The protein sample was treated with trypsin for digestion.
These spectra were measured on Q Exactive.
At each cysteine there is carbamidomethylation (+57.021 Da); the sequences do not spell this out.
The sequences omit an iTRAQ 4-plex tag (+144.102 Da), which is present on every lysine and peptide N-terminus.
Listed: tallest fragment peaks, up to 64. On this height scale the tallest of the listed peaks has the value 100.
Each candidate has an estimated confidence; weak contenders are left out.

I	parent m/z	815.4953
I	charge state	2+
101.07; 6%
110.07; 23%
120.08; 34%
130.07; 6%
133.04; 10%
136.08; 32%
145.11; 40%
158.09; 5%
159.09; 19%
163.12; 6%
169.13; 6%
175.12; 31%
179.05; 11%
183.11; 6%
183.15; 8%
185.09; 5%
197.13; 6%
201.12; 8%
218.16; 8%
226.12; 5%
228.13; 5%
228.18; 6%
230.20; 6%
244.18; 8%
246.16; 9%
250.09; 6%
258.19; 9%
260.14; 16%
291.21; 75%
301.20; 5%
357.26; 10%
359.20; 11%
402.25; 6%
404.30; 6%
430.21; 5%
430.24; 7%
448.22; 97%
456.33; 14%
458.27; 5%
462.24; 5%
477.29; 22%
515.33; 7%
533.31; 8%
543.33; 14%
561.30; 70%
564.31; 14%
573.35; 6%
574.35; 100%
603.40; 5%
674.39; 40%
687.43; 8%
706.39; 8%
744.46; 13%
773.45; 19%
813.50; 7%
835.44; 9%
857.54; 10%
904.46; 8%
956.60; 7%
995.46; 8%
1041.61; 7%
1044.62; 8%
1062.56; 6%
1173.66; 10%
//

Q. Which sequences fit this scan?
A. {"TSDLIVLGLPWK": "99%"}

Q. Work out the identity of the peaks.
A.
145.11 tag ion
159.09 Imm-W
218.16 a1
246.16 b1
291.21 y1
430.21 b3-18
448.22 b3
477.29 y2
533.31 a4
561.30 b4
574.35 y3
674.39 b5
687.43 y4
744.46 y5
773.45 b6
857.54 y6
956.60 y7

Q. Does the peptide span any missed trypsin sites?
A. Missed sites: 0.

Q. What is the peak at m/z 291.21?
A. Peak at m/z 291.21, assigned y1: the last residue (K), charge 1+.

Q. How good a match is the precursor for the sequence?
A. Calculated m/z: 815.4945; error: +0.9 ppm.